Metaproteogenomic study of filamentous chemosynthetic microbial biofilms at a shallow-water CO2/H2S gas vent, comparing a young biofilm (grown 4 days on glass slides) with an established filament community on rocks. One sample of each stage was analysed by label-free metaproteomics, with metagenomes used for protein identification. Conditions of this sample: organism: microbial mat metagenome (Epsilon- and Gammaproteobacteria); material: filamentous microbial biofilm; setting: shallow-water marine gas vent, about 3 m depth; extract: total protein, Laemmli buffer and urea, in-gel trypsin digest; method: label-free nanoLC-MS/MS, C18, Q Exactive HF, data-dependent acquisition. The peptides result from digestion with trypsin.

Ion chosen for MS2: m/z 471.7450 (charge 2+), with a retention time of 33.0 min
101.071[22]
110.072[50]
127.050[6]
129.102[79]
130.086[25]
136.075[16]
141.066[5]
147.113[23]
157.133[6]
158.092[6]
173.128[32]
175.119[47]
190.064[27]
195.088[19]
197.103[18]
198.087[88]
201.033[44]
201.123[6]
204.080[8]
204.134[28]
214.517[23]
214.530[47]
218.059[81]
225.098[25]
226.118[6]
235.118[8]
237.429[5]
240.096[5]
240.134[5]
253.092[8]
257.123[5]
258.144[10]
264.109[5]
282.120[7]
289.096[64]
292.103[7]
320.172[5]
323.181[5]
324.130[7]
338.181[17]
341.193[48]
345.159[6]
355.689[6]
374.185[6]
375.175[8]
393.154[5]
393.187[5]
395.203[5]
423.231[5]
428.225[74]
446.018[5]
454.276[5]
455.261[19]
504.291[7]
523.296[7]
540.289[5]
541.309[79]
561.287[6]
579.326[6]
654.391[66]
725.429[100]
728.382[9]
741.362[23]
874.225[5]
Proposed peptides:
1. GC(cam)AIISHGK (0.99)
Theoretical neutral mass: 941.4753 Da
Precursor mass error: +0.2 ppm
Backbone bonds with an ion: 7 of 8
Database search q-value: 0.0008
Peak identities: [(725.429, "y7"), (218.059, "b2"), (129.102, "y1-H2O"), (541.309, "y5"), (428.225, "y4"), (654.391, "y6"), (289.096, "b3"), (110.072, "Imm-H"), (341.193, "y3"), (173.128, "int IS-CO"), (204.134, "y2"), (190.064, "a2"), (130.086, "y1-NH3"), (225.098, "int SH"), (147.113, "y1"), (195.088, "int HG"), (197.103, "int SH-CO"), (338.181, "int ISH"), (523.296, "y5-H2O"), (282.120, "int SHG"), (201.123, "int IS"), (345.159, "int C(cam)AI"), (264.109, "int SHG-H2O"), (395.203, "int ISHG"), (320.172, "int ISH-H2O"), (323.181, "y3-H2O")]